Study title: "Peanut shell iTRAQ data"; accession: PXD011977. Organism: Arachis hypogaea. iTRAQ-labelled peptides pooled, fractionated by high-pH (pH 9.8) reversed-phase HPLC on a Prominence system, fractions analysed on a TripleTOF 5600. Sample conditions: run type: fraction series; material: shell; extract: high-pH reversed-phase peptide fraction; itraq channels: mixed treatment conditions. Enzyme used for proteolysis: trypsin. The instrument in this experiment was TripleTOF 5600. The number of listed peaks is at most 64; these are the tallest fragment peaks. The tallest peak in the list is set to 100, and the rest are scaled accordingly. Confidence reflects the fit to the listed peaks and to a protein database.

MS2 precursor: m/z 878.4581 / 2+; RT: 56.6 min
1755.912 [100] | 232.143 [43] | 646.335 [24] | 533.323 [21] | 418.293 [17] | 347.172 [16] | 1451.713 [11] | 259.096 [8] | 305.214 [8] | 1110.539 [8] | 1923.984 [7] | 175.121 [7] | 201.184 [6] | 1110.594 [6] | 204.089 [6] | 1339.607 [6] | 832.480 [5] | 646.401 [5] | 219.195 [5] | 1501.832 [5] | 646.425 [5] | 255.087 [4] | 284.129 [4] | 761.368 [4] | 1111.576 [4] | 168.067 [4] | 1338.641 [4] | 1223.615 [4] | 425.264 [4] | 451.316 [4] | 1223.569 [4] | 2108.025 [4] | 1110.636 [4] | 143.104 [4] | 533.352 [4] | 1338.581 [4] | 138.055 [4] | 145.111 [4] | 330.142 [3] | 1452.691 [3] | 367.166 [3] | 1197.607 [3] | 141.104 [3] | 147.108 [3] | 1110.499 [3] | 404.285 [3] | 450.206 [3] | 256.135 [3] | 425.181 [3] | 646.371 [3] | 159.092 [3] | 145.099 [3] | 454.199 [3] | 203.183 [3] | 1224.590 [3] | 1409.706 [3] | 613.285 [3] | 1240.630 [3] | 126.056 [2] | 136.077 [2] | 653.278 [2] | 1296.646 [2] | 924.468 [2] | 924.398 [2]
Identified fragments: y1 +R (175.121), y2 +G (232.143), y3 +N[Deamidated] (347.172), y5 +WI (646.335), y6 +D (761.368), y8 +WY (1110.499), y9 +L (1223.569), b1 +[iTRAQ8plex]-I (418.293), b2 +D (533.323), b3 +L (646.401), b4 +W (832.480), b6 +YD (1110.594), b7 +W (1296.646), y3-NH3 (330.142), y7-NH3++ (454.199), immonium Y (136.077), immonium W (159.092), intact tag (305.214)
Assignment: [iTRAQ8plex]-IDLWYDWIN[Deamidated]GR
Certainty: high, 99%
Precursor error: +4.7 ppm | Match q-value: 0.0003 | Precursor neutral mass: 1754.902 Da